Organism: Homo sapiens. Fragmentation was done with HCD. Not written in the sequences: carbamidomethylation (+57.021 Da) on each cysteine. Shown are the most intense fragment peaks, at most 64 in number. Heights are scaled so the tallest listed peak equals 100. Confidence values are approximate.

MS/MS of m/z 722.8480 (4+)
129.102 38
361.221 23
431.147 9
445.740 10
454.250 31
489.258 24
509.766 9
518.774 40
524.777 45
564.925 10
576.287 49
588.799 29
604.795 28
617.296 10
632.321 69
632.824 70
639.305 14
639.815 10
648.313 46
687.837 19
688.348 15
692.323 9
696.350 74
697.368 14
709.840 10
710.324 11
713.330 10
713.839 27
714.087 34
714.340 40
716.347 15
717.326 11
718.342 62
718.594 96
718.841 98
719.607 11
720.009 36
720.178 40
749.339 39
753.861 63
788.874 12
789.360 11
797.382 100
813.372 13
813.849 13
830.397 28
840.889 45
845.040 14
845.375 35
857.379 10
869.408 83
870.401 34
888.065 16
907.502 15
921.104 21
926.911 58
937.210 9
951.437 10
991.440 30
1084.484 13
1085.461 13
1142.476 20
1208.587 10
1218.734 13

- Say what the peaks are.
  361.221 y3 +RVS, 445.740 y9++, 489.258 y10++ +S, 524.777 y11++ +A, 588.799 y12++ +Q, 632.321 y13++ +S, 696.350 y14++ +Q, 753.861 y15++ +D, 797.382 y16++ +S, 840.889 y17++ +S, 869.408 y18++ +G, 926.911 y19++ +D, 991.440 y20++ +E, 1084.484 y22++ +GE, 845.040 y25+++ +HLD, 907.502 b8, 454.250 b8++, 518.774 b9++ +E, 576.287 b10++ +D, 1208.587 b11 +G, 604.795 b11++, 648.313 b12++ +S, 749.339 b14++ +SD, 813.372 b15++ +Q, 687.837 y14-NH3++, 788.874 y16-NH3++, 509.766 b9-H2O++, 639.305 b12-H2O++, 718.342 prec-H2O++++, 718.594 prec-NH3++++, 632.824 y13++ isotope, 718.841 prec-NH3++++ isotope, 845.375 y25+++ isotope

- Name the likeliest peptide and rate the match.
    KVKHLDGEEDGSSDQSQASGTTGGRRVS, almost certain